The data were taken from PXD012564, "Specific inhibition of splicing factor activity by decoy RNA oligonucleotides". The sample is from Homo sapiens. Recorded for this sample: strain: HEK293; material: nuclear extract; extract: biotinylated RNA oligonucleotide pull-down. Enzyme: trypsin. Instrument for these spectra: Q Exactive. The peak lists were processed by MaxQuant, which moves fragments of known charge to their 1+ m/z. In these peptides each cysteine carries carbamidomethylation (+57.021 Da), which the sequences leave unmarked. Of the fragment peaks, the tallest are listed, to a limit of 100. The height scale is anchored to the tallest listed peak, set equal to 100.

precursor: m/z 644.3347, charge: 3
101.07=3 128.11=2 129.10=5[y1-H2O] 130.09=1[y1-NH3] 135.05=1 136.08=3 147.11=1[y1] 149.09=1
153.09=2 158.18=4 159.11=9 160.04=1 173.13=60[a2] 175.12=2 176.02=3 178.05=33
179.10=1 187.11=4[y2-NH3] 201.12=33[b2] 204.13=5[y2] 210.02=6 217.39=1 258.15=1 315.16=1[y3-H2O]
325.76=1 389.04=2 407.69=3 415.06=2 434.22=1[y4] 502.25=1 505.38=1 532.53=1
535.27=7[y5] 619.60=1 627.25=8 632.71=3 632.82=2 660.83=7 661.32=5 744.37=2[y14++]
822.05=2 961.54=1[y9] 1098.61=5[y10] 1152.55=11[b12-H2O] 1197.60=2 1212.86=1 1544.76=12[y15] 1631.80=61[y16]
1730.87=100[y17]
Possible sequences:
* TVVSGSCAAHSLLITTEGK (99%)
Modifications: only the fixed ones
Elemental formula: C81H139N23O29S
Theoretical neutral mass: 1929.9830 Da
Error: -0.4 ppm
Share of listed intensity explained: 73%
Bonds covered: 10 of 18
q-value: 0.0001
Protein match: Protein RCC2 (RCC2, Q9P258)
Measured neutral mass: 1929.982 Da
Residues the ladder does not order: T1-V2, S6-A9, S11-I14, T16-E17